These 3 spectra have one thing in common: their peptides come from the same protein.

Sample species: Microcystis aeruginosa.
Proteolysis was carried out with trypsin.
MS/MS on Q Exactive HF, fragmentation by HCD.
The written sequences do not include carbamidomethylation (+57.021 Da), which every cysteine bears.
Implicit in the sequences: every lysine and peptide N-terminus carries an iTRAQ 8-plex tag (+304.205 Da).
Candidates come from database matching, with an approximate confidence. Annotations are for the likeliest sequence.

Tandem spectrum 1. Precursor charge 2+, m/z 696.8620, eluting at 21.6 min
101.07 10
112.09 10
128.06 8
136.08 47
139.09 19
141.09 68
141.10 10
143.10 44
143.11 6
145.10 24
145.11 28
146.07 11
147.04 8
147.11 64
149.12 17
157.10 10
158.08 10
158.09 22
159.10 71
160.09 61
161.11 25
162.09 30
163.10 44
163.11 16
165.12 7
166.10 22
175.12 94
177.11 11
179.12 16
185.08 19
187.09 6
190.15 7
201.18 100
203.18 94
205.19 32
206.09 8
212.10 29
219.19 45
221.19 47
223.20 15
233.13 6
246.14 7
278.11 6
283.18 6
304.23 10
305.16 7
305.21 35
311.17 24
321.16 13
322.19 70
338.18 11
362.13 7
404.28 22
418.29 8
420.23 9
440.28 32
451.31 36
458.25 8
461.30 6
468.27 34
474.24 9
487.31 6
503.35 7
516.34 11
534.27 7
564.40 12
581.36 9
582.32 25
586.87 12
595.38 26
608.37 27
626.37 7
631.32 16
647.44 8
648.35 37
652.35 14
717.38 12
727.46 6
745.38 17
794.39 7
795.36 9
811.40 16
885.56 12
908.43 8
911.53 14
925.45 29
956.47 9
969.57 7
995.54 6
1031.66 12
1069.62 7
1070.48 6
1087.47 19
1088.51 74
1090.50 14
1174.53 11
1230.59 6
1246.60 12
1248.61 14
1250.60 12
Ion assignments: 175.12 y1, 136.08 Imm-Y, 648.35 y5, 305.21 whole tag, 468.27 b1, 440.28 a1, 925.45 y7, 582.32 b2, 311.17 PNV internal, 158.09 y1-NH3, 745.38 b3, 631.32 y5-NH3, 811.40 y6, 321.16 y2-NH3, 717.38 a3, 338.18 y2, 112.09 Imm-R-NH3, 956.47 b5, 908.43 y7-NH3, 794.39 y6-NH3, 534.27 y4-NH3
Top hit: YNYPNVYR (0.99)

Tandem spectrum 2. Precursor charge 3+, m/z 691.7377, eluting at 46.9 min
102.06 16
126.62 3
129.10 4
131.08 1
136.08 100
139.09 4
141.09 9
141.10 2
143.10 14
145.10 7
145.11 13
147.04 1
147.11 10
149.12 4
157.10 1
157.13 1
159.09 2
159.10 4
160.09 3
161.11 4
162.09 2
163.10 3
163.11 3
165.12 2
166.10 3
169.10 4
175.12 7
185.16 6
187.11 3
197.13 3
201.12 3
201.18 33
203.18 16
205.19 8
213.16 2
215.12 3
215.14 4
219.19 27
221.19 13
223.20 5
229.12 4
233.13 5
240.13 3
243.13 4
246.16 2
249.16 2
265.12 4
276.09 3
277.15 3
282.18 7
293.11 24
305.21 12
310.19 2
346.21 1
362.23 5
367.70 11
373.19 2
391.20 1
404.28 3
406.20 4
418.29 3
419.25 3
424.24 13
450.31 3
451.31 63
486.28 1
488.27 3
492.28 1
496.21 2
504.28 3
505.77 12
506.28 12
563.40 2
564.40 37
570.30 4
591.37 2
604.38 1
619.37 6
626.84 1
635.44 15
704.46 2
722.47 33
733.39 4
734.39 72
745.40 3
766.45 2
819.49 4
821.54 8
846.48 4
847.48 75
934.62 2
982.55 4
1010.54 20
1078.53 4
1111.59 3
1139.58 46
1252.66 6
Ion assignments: 136.08 Imm-Y, 847.48 b6, 734.39 b5, 451.31 y1, 1139.58 b8, 564.40 y2, 722.47 y4, 293.11 YE internal, 1010.54 b7, 102.06 Imm-E, 635.44 y3, 506.28 b3, 305.21 whole tag, 821.54 y5, 185.16 LV-CO internal, 619.37 b4, 1252.66 b9, 362.23 b1, 215.14 EL-CO internal, 229.12 LD internal, 982.55 a7, 265.12 YE-CO internal, 169.10 VS-H2O internal, 406.20 LYE internal, 243.13 EL internal, 819.49 a6, 419.25 b2, 277.15 LY internal, 187.11 VS internal, 1111.59 a8, 488.27 b3-H2O, 201.12 SL internal, 213.16 LV internal, 934.62 y6, 249.16 LY-CO internal, 591.37 a4, 704.46 y4-H2O
Top hit: GGSLDLYELVSAIK (0.99)

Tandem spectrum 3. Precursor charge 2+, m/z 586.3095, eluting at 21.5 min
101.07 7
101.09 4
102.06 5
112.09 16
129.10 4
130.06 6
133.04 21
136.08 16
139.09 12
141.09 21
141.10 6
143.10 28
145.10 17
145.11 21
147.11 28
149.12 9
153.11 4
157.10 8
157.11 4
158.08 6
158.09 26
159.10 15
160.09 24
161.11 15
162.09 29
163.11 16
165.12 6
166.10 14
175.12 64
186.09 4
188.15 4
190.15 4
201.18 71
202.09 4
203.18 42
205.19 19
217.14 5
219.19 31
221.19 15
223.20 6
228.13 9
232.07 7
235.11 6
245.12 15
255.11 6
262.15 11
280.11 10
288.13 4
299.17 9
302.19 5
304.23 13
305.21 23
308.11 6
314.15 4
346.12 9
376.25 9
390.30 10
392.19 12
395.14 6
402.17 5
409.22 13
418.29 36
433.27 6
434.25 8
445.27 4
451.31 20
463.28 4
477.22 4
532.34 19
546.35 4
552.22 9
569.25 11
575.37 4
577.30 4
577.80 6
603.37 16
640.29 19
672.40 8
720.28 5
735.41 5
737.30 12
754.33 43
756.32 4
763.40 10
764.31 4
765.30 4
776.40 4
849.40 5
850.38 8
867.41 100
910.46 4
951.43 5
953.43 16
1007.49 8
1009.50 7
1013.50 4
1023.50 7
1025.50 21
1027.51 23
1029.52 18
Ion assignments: 175.12 y1, 754.33 y6, 418.29 b1, 158.09 y1-NH3, 133.04 Imm-C(cam), 640.29 y5, 532.34 b2, 603.37 b3, 112.09 Imm-R-NH3, 245.12 y2-NH3, 409.22 y3, 392.19 y3-NH3, 737.30 y6-NH3, 569.25 y4, 262.15 y2, 763.40 b4, 390.30 a1, 552.22 y4-NH3, 346.12 NAC internal, 577.80 precursor-NH3 2+, 395.14 CFS internal, 735.41 a4, 157.11 y1-H2O, 577.30 precursor-H2O 2+, 575.37 a3, 910.46 b5
Top hit: LNACFSR (0.99)

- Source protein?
  Biosynthetic arginine decarboxylase (speA, B0JUQ5).

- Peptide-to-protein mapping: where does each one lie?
  GGSLDLYELVSAIK (72-85), LNACFSR (108-114), YNYPNVYR (119-126).

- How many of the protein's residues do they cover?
  Coverage: 29 of 679 residues, 4%.